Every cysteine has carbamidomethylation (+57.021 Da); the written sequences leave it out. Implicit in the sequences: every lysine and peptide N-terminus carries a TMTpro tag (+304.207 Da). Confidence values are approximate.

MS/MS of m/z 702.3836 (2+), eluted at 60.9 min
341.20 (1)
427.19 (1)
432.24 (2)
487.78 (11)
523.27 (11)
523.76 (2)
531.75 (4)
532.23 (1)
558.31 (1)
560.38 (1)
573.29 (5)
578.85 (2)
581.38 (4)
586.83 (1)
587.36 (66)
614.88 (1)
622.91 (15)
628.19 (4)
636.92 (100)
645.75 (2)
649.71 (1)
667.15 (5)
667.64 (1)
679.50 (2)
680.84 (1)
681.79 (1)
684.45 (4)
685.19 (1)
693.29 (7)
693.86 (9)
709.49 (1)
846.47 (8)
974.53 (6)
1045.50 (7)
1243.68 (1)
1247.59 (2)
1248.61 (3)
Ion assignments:
487.78  b5++
523.27  b6++
581.38  b2
587.36  b7++
636.92  b8++
693.29  p-H2O++
846.47  b4
974.53  b5
1045.50  b6
Top candidate: FEQHQAQVI
P(correct): 99%
Modifications: only the fixed ones
Elemental formula: C57[13C]7H99N15[15N]2O18
Theoretical neutral mass: 1402.7530 Da
Error: -0.2 ppm
Share of listed intensity explained: 75%
Cleavages seen: 6 of 8
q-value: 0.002
Source protein: Small ribosomal subunit protein bS1 (KY5_1952c, A0A291Q595)
Position in protein: 433-441
Precursor neutral mass: 1402.753 Da
Peptide ends: one end was not made by the enzyme
Residues whose order the peaks leave open: F1-E2, Q3-H4

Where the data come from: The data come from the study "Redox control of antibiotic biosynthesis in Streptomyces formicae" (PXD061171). The sample was obtained from Streptomyces formicae. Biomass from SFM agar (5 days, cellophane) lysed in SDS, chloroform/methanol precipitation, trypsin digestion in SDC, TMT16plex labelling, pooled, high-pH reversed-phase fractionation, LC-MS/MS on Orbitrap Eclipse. Sample details: material: whole-cell biomass; medium: SFM agar; time: 5 days growth. The proteins had been digested by trypsin. Tandem mass spectra were obtained on Orbitrap Eclipse by means of CID fragmentation. MS2 resolution: low (0.5 m/z tolerance).